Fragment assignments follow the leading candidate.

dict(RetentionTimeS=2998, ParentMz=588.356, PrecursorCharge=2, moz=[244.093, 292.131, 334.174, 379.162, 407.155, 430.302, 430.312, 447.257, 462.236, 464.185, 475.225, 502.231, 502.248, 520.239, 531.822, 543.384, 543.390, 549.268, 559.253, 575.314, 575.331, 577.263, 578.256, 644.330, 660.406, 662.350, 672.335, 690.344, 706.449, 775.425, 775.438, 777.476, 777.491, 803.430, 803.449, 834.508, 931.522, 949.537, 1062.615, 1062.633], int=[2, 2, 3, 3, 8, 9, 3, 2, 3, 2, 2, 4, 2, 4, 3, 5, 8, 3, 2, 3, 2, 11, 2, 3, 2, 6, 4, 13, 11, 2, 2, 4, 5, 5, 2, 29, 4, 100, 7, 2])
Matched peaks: {"430.302": "y4", "543.384": "y5 +I", "706.449": "y6 +Y", "777.491": "y7 +A", "834.508": "y8 +G", "949.537": "y9 +N(+0.98)", "1062.615": "y10 +I", "803.430": "b8", "775.438": "a8", "244.093": "internal N(+0.98)GA", "292.131": "internal GAY", "334.174": "internal YIG", "407.155": "internal N(+0.98)GAY", "447.257": "internal YIGI"}
First choice: LIN(+0.98)GAYIGILK 0.99
Modified residues: deamidation on N3 | Elemental formula: C56H94N12O15 | Explained intensity: 66% | Cleavages seen: 8 of 10 | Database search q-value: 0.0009 | Neutral mass: 1174.697 Da | Order not fixed by the main ion series: I9-K11

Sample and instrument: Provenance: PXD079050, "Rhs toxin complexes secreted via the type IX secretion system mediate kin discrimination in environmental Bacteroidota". The sample was prepared from Chryseobacterium nematophagum. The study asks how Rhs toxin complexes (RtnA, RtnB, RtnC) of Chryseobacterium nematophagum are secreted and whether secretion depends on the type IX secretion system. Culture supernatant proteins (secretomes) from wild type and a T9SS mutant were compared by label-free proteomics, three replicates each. Sample conditions: material: culture supernatant (secreted proteins); genotype: wild type; time: overnight culture; extract: TCA precipitation. The peptides result from digestion with trypsin. The peptides were measured on timsTOF HT.